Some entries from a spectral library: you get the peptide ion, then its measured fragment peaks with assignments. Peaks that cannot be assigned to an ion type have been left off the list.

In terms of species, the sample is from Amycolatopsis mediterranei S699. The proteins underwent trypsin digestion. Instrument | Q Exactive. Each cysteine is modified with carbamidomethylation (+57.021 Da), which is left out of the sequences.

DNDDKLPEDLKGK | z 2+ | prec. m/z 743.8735
<peaks>
> 129.102; 53 [y1-18]
> 147.112; 5 [y1]
> 186.123; 4 [y2-18]
> 204.133; 33 [y2]
> 230.077; 14 [b2]
> 244.129; 5 [internal-DK]
> 332.229; 12 [y3]
> 345.105; 5 [b3]
> 357.214; 3 [internal-DKL]
> 443.103; 9 [b4-17]
> 445.314; 24 [y4]
> 455.212; 11 [internal-LPED]
> 460.132; 20 [b4]
> 514.313; 3 [y9(2+)]
> 560.335; 5 [y5]
> 571.825; 4 [y10(2+)]
> 583.309; 10 [internal-PEDLK]
> 588.225; 11 [b5]
> 629.332; 5 [y11(2+)]
> 640.325; 5 [internal-PEDLKG]
> 670.819; 5 [b12(2+)]
> 673.310; 5 [a6]
> 683.292; 20 [b6-18]
> 684.285; 5 [b6-17]
> 686.359; 14 [y12(2+)]
> 701.310; 51 [b6]
> 734.867; 13 [prec-18(2+)]
> 735.359; 19 [prec-17(2+)]
> 786.434; 100 [y7]
> 899.518; 33 [y8]
> 1027.611; 9 [y9]
> 1042.429; 14 [b9]
> 1155.505; 9 [b10]
</peaks>
Match probability: 99%

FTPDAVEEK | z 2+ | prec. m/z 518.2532
<peaks>
> 72.081; 3 [immonium V]
> 74.061; 3 [immonium T]
> 84.045; 3 [immonium E-18]
> 84.081; 10 [immonium K-17]
> 120.081; 53 [immonium F]
> 129.102; 12 [y1-18]
> 130.086; 3 [y1-17]
> 147.112; 11 [y1]
> 171.112; 5 [internal-AV]
> 185.092; 4 [internal-PD-28]
> 213.086; 17 [internal-PD]
> 221.128; 90 [a2]
> 249.122; 30 [b2]
> 258.145; 12 [y2-18]
> 276.155; 15 [y2]
> 284.124; 18 [internal-PDA]
> 383.191; 14 [internal-PDAV]
> 387.187; 15 [y3-18]
> 394.194; 90 [y7(2+)]
> 405.197; 11 [y3]
> 504.267; 5 [y4]
> 512.234; 18 [internal-PDAVE]
> 575.303; 29 [y5]
> 641.272; 10 [internal-PDAVEE]
> 690.329; 42 [y6]
> 787.380; 100 [y7]
</peaks>
Match probability: 99%